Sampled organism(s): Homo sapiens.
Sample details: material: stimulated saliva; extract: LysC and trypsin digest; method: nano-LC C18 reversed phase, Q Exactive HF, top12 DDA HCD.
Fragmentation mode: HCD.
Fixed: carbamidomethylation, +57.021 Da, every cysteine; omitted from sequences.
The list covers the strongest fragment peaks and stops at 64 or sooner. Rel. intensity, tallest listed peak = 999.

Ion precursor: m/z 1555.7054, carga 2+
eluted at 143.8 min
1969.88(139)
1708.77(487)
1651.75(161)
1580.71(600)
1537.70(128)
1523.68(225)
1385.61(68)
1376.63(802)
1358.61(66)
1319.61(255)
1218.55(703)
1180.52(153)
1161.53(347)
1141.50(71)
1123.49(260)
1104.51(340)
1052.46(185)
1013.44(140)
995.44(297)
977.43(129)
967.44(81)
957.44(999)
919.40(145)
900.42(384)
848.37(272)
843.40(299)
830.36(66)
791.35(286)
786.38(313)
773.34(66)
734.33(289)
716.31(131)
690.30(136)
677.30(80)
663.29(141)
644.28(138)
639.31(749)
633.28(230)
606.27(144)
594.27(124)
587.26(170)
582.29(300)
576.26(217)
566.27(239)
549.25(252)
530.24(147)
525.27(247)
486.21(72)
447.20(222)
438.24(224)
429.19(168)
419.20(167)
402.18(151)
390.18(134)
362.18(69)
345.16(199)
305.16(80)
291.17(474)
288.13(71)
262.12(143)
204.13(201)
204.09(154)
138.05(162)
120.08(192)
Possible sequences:
1) FGGAGGFGTGGFGAGGFGAGFGTGGFGGGFGGSFSGK: 0.98
Mods: none
Molecular formula: C143H188N38O42
Mass error: +7.0 ppm
Share of listed intensity explained: 81%
Precursor neutral mass: 3109.396 Da
Residues the ladder does not order: F1-G3, A4-G5, G8-F12, G13-A14, G15-F17, G36-K37
Assignments: 204.13 is y2 | 291.17 is y3 | 438.24 is y4 | 525.27 is y5 | 582.29 is y6 | 639.31 is y7 | 786.38 is y8 | 843.40 is y9 | 900.42 is y10 | 957.44 is y11 | 1104.51 is y12 | 1161.53 is y13 | 1218.55 is y14 | 1319.61 is y15 | 1376.63 is y16 | 1523.68 is y17 | 1580.71 is y18 | 1651.75 is y19 | 1708.77 is y20 | 1969.88 is y23 | 262.12 is b3 | 390.18 is b5 | 447.20 is b6 | 594.27 is b7 | 1013.44 is b12 | 1141.50 is b14 | 1358.61 is y16-H2O | 429.19 is b6-H2O | 576.26 is b7-H2O | 633.28 is b8-H2O | 734.33 is b9-H2O | 791.35 is b10-H2O | 848.37 is b11-H2O | 995.44 is b12-H2O | 1052.46 is b13-H2O | 1123.49 is b14-H2O | 1180.52 is b15-H2O | 362.18 is a5 | 419.20 is a6 | 566.27 is a7 | 120.08 is imm F